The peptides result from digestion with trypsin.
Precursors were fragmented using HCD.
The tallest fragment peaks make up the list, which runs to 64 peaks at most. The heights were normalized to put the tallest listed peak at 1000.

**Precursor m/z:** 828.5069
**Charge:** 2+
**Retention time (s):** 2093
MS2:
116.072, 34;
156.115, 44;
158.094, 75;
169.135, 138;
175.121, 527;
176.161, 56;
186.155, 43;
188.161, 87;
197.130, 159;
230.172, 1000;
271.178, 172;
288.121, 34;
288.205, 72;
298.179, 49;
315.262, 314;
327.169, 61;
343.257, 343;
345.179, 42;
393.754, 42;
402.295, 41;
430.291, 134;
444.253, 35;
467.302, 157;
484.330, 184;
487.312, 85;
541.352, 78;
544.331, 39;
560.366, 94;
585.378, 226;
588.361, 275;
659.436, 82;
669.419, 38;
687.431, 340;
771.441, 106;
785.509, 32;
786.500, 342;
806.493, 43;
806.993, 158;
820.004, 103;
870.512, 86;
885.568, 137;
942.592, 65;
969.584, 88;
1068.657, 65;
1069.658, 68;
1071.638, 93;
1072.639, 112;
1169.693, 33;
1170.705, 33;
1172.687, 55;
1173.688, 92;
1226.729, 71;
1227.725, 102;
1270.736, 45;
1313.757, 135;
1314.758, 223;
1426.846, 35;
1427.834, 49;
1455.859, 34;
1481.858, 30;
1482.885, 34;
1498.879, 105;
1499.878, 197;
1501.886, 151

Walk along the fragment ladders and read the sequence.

Precursor m/z = 828.5069, charge = 2+, neutral mass = 1654.999 Da.

y ladder from the C-terminus, baseline water + proton = 19.018:
y1 175.121: +156.103 = R
y2 288.205: +113.084 = L/I
y4 484.330: +196.125 = a gap that may be P + V (this step gives no order)
y5 585.378: +101.048 = T
y(n) 771.441: +186.063 = a gap that may be W, or A + D, or E + G (this step gives no order)
y(n) 870.512: +99.071 = V
y(n) 969.584: +99.072 = V
y(n) 1068.657: +99.073 = V
y(n) 1169.693: +101.036 = T
y(n) 1226.729: +57.036 = G
y(n) 1313.757: +87.028 = S
The gap from the last y ion to the whole peptide (MH+) is 342.25, which corresponds to L/I with the terminal +229.16

b series | from N-terminus | start H+ (1.007):
b1 343.257: +342.250 = L/I with the terminal +229.16
b2 430.291: +87.034 = S
b3 487.312: +57.021 = G
b4 588.361: +101.049 = T
b5 687.431: +99.070 = V
b6 786.500: +99.069 = V
b7 885.568: +99.068 = V
b8 942.592: +57.024 = G
b9 1071.638: +129.046 = E
b10 1172.687: +101.049 = T

Result: (tmt)-LSGTVVVGET[196.125 Da]LR, incomplete where a mass is shown. Read L as L or I.

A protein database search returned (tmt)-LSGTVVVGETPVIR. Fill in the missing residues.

196.125 = PV (calculated 196.121)
Calculated mass 1654.982 Da; observed 1654.999 Da.

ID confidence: secure
Fragment assignments: 175.121 [y1], 288.205 [y2], 484.330 [y4], 585.378 [y5], 771.441 [y7], 870.512 [y8], 969.584 [y9], 1068.657 [y10], 1169.693 [y11], 1226.729 [y12], 1313.757 [y13], 343.257 [b1], 430.291 [b2], 487.312 [b3], 588.361 [b4], 687.431 [b5], 786.500 [b6], 885.568 [b7], 942.592 [b8], 1071.638 [b9], 1172.687 [b10], 158.094 [y1-NH3], 271.178 [y2-NH3], 467.302 [y4-NH3], 669.419 [b5-H2O], 315.262 [a1], 402.295 [a2], 560.366 [a4], 659.436 [a5], 169.135 [int(PV-CO)], 197.130 [int(PV)], 288.121 [int(GET)], 298.179 [int(TPV)], 345.179 [int(SGTV)], 230.172 [cleaved tag], 1069.658 [y10 M+1], 1072.639 [b9 M+1], 1170.705 [y11 M+1], 1227.725 [y12 M+1]